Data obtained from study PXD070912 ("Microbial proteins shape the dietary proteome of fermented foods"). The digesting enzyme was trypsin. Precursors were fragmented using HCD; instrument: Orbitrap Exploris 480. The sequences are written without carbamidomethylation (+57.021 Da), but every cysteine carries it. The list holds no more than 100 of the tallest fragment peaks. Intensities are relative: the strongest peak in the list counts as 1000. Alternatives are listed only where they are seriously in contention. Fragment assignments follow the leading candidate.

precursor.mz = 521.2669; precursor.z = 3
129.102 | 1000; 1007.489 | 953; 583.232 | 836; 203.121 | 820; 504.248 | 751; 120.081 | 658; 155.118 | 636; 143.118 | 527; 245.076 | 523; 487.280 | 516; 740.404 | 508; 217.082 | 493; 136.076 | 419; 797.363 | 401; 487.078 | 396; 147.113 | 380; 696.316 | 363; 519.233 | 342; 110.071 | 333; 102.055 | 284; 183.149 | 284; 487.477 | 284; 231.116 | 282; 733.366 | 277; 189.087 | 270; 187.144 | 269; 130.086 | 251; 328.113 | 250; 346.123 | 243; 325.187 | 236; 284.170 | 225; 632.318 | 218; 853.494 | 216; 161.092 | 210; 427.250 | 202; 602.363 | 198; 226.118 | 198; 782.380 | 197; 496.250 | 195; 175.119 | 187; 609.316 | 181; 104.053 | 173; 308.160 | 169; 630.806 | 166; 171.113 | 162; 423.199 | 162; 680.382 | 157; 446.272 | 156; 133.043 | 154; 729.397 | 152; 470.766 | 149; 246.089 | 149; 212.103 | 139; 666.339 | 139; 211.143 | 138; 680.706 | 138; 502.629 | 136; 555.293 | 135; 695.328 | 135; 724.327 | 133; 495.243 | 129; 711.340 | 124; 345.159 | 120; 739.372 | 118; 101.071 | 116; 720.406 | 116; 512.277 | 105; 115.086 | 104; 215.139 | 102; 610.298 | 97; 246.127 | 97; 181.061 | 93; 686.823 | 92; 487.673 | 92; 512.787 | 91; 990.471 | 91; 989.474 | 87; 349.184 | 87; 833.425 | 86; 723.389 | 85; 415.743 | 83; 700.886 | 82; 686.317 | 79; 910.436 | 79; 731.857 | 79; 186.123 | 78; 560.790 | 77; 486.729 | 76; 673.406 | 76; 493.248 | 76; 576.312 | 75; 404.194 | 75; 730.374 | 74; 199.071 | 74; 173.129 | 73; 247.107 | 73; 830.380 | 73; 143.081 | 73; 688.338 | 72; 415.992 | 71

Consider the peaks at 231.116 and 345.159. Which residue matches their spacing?
Here the gap is 114.043, a match for asparagine (N) with its residue mass of 114.043.

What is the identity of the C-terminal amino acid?
Lysine, symbol K.

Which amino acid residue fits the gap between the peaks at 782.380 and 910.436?
Delta = 128.056; match: glutamine (Q) (residue mass 128.059).

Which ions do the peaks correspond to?
y1 +K at 147.113, y2 +H at 284.170, y4 +PD at 496.250, y5 +N at 610.298, y6 +T at 711.340, y7 +A at 782.380, y8 +Q at 910.436, y9 +P at 1007.489, y9++ at 504.248, y10++ +L at 560.790, y11++ +P at 609.316, y12++ +N at 666.339, y13++ +M at 731.857, b2 +VM at 231.116, b3 +N at 345.159, b5 +PL at 555.293, y1-H2O at 129.102, y1-NH3 at 130.086, y9-H2O at 989.474, y9-NH3 at 990.471, y9-H2O++ at 495.243, b8-H2O at 833.425, a2 at 203.121, internal NPL at 325.187, immonium Q at 101.071, immonium M at 104.053, immonium H at 110.071

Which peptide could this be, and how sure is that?
VMNPLPQATNPDHK (0.99)

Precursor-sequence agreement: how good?
By calculation the m/z is 521.2646, which means an error of +4.5 ppm.

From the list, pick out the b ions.
b2, b3 and b5.

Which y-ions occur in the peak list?
y1, y2, y4, y5, y6, y7, y8, y9, y10, y11, y12 and y13.

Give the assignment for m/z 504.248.
The ion at m/z 504.248 is y9++, corresponding to the last 9 residues (PQATNPDHK), charge 2+.